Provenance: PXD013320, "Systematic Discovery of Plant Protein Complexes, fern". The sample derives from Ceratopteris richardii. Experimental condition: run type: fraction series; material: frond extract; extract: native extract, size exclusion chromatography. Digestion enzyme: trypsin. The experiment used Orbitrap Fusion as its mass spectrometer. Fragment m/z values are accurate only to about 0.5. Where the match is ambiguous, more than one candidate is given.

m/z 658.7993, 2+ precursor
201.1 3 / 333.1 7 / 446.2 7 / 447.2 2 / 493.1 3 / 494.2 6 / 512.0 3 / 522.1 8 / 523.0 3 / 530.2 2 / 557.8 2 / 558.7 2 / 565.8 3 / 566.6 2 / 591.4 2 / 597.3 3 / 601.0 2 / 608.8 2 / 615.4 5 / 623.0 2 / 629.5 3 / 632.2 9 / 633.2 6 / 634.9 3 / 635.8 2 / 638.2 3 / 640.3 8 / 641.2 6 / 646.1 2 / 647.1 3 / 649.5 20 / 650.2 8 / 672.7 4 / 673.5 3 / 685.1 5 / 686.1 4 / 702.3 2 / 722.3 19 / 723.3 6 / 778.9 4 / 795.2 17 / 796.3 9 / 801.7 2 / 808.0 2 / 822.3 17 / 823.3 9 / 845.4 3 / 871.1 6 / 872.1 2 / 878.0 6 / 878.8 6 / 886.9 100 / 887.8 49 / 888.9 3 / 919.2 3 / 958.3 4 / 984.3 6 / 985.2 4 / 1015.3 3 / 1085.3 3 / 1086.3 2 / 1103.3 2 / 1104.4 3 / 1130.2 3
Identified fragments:
y3 333.1
y4 446.2
y4 13C 447.2
b5 522.1
b5 13C 523.0
y5 632.2
precursor-H2O++ 649.5
b6 685.1
y6 795.2
y6 13C 796.3
y7 958.3
b8 984.3
b8 13C 985.2
y8 1015.3
b9 1085.3
b9 13C 1086.3
Candidates, best first:
1. DADGYYWLTGR 99%
Modifications: none
Calculated monoisotopic mass: 1315.5833 Da
Explained intensity: 24%
Backbone bonds with an ion: 7 of 10
Protein match: Acetyl-coenzyme A synthetase (KP509_20G073600, A0A8T2SH27)
Taxon: Ceratopteris richardii
Order not shown by the fragments: D1-D3, G10-R11